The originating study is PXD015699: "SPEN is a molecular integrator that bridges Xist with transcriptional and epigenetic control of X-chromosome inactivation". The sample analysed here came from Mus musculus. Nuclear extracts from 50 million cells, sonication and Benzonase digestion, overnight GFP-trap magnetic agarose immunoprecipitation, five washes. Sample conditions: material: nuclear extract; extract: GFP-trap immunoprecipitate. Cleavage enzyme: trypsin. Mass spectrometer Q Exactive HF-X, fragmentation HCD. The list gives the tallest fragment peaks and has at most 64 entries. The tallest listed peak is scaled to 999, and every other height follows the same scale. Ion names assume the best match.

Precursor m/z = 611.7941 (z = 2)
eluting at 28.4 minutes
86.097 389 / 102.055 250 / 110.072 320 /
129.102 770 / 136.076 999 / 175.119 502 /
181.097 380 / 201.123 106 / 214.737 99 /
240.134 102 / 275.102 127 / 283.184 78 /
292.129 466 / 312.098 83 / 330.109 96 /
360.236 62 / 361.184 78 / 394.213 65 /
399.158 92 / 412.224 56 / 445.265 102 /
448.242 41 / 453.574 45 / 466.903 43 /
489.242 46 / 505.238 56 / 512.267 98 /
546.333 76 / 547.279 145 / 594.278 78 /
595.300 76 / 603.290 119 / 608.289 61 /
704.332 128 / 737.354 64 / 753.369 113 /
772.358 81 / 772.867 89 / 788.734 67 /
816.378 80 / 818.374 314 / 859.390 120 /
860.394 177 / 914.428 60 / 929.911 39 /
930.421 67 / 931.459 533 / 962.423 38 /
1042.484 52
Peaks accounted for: 175.119 [y1 +R] | 361.184 [y3 +GE] | 489.242 [y4 +Q] | 603.290 [y5 +N] | 704.332 [y6 +T] | 818.374 [y7 +N] | 931.459 [y8 +L] | 292.129 [b2 +YQ] | 914.428 [y8-17] | 1042.484 [y9-17] | 275.102 [b2-17] | 86.097 [imm. L/I] | 102.055 [imm. E] | 136.076 [imm. Y]
Plausible peptides:
  YQLNTNQGER, probability 0.99
Chemical formula: C50H79N17O19; Calculated monoisotopic mass: 1221.5738 Da; Precursor error: -0.1 ppm; Share of listed intensity explained: 50%; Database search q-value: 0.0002; Protein match: Tetratricopeptide repeat protein 14 (Ttc14, Q9CSP9); Protein positions: 698-707; Species: Mus musculus; Neutral mass: 1221.574 Da; Order not shown by the fragments: Y1-Q2, G8-E9